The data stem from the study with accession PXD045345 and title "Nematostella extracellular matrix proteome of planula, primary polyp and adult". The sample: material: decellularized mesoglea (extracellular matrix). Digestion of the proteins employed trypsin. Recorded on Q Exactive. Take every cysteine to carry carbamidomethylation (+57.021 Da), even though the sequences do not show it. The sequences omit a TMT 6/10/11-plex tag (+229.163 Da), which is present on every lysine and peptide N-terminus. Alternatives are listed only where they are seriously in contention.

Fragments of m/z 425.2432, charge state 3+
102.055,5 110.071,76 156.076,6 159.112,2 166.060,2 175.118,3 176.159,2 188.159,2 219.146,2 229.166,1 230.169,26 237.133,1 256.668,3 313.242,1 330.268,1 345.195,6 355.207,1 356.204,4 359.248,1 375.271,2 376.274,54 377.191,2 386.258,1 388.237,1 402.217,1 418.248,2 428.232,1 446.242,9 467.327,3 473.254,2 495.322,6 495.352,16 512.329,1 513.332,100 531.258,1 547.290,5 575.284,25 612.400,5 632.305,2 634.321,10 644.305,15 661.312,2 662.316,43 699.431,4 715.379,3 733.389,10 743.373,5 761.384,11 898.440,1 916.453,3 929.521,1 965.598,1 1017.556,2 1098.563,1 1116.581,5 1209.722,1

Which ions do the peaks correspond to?
ion	m/z
y1+ +K	376.274
y2+ +H	513.332
y3+ +V	612.400
y4+ +S	699.431
y6+ +TE	929.521
b1+ +D	345.195
b2+ +T	446.242
b3+ +E	575.284
b4+ +S	662.316
b5+ +V	761.384
b6+ +H	898.440
y1-NH3+	359.248
y2-H2O+	495.322
b2-H2O+	428.232
b4-H2O+	644.305
b5-H2O+	743.373
a2+	418.248
a3+	547.290
a4+	634.321
a5+	733.389
internal-VH	237.133
imm(E)	102.055
imm(H)	110.071
cleaved tag	230.169

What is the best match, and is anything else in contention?
1. DTESVHK	almost certain, 99%

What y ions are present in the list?
y1, y2, y3, y4 and y6.

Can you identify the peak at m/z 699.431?
Peak m/z 699.431 -> y4+: the last 4 residues (SVHK), charge 1+.